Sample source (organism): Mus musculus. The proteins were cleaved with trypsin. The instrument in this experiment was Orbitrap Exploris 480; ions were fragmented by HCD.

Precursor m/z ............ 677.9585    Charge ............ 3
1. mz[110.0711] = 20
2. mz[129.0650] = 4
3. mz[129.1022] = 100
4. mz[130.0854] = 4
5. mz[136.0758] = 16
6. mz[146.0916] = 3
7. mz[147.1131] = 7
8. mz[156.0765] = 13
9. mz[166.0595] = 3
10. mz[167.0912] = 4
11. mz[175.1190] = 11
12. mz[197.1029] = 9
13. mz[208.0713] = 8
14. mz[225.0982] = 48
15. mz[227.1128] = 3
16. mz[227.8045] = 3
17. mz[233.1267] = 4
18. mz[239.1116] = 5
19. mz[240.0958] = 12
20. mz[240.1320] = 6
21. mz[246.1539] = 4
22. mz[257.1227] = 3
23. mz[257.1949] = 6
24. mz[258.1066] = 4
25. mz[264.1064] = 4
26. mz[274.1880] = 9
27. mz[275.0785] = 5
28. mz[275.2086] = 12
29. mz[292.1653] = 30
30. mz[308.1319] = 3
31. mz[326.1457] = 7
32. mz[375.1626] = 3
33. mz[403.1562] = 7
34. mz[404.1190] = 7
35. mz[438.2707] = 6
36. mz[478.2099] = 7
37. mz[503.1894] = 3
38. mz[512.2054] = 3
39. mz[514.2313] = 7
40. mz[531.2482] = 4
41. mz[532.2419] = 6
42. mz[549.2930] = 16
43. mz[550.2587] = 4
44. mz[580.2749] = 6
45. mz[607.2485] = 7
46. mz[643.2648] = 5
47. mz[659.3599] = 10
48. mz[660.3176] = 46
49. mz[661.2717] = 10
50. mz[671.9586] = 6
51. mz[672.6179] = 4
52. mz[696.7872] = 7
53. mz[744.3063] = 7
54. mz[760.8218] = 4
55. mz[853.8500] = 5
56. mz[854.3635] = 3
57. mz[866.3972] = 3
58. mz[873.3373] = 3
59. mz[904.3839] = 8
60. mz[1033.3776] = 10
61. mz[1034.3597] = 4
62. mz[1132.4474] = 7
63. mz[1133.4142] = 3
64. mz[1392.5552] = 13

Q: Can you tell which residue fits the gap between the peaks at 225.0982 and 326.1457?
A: gap=101.0475; residue=threonine (T); residue mass=101.0477

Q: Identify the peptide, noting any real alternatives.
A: SHTGEKPYVC[Carbamidomethyl]EHEGC[Carbamidomethyl]NK (0.99)

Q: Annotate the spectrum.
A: immonium H (110.0711) | y1-18 (129.1022) | y1-17 (130.0854) | immonium Y (136.0758) | y1 (147.1131) | a2 (197.1029) | b2 (225.0982) | b3-18 (308.1319) | b3 (326.1457) | y4 (478.2099) | b5 (512.2054) | b10^2 (580.2749) | y5 (607.2485) | p-18^3 (671.9586) | y11^2 (696.7872) | y6 (744.3063) | y12^2 (760.8218) | y14^2 (853.8500) | y7 (873.3373) | y15^2 (904.3839) | y8 (1033.3776) | y9 (1132.4474) | y11 (1392.5552)

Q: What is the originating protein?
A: Zinc finger protein GLI2 (Gli2, Q0VGT2), residues 506 to 522 (shared; other genes: 1).

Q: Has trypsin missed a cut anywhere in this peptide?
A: Zero.

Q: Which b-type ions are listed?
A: b2, b3, b5 and b10.